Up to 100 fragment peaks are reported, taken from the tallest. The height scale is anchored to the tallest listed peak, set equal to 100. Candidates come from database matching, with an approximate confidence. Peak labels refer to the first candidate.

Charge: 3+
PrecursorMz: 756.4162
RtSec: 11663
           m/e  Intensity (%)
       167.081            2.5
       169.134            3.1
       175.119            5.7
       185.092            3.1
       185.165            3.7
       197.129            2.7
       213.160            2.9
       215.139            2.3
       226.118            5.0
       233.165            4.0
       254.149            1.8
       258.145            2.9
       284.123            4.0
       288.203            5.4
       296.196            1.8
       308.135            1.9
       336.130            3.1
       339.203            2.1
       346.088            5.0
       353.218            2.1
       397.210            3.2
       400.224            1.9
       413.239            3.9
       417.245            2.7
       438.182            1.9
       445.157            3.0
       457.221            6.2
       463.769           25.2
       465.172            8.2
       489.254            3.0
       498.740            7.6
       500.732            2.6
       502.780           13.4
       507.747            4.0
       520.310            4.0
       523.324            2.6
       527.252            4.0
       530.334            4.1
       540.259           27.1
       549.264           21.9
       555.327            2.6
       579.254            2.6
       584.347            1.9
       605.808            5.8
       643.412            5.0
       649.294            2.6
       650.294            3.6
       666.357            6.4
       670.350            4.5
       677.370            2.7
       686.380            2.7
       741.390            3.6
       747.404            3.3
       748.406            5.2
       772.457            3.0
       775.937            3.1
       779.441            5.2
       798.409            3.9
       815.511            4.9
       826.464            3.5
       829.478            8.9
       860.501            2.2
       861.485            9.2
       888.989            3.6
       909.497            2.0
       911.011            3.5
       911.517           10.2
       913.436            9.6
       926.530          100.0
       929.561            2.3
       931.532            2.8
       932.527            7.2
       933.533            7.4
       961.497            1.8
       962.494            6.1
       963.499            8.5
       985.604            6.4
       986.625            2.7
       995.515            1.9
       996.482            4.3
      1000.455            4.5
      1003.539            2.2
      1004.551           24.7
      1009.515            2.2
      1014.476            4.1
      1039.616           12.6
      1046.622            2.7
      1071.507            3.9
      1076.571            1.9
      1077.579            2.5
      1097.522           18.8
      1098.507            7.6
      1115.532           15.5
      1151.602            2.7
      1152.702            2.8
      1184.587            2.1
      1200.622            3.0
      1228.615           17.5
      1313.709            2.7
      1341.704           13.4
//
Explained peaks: y1 at 175.12, internal TL-18 at 197.13, internal TL at 215.14, internal PGE at 284.12, y2 at 288.20, internal LPGE at 397.21, y3-17 at 400.22, internal GELI at 413.24, y3 at 417.25, b8^2 at 457.22, y8^2 at 463.77, b9-18^2 at 498.74, b9^2 at 507.75, y9^2 at 520.31, y4 at 530.33, b10-18^2 at 549.26, b4 at 555.33, b11-18^2 at 605.81, y5 at 643.41, b5 at 670.35, b6 at 741.39, y6 at 772.46, b7 at 798.41, y7 at 829.48, y8-17 at 909.50, b8 at 913.44, y8 at 926.53, b9-18 at 996.48, b9 at 1014.48, y9 at 1039.62, b10-18 at 1097.52, b10-17 at 1098.51, b10 at 1115.53, y10 at 1152.70, a11 at 1200.62, b11 at 1228.62, a12 at 1313.71, b12 at 1341.70
Possible peptides:
- (cam)-VRIEDAGDTTLLPGELIELR 50%
- VRIE(cam)DAGDTTLLPGELIELR 10%
These differ only in where the modification sits.
Observed mass: 2266.227 Da

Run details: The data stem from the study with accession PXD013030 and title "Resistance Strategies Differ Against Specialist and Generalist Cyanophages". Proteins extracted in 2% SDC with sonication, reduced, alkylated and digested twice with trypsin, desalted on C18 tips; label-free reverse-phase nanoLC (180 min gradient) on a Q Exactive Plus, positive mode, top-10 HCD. Sample details: organism: Synechococcus; treatment: cyanophage infection. Digest: trypsin. Fragmentation was done with HCD.